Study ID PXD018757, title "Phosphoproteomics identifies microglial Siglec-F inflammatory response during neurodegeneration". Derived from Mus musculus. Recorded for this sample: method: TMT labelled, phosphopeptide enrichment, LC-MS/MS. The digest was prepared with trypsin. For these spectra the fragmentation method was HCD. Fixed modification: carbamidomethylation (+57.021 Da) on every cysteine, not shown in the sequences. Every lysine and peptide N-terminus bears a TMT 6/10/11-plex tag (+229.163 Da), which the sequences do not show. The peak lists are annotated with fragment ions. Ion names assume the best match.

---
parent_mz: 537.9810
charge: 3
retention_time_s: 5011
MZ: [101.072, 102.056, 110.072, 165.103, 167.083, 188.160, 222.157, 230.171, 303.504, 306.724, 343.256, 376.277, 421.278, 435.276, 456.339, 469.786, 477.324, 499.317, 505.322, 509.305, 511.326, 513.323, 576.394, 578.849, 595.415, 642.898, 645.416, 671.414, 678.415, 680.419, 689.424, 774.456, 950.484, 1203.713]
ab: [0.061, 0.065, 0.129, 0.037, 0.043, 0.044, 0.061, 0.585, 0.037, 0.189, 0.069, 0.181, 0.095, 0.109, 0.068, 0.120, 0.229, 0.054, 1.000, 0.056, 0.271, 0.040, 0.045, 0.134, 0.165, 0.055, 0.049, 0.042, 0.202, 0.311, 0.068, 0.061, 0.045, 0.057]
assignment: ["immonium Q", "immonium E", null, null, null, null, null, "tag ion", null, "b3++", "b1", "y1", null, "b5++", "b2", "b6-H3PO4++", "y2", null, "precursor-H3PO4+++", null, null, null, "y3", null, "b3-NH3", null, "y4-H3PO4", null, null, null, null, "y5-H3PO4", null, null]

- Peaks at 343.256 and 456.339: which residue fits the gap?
  Delta = 113.083; match: leucine or isoleucine (L/I) (residue mass 113.084).

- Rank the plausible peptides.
  LLRQES(+79.97)VTK (confidence 99%)

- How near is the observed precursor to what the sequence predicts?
  Calculated m/z: 537.9794; error: +3.0 ppm.

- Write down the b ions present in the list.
  b1, b2, b3 and b5.

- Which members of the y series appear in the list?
  y1, y2 and y3.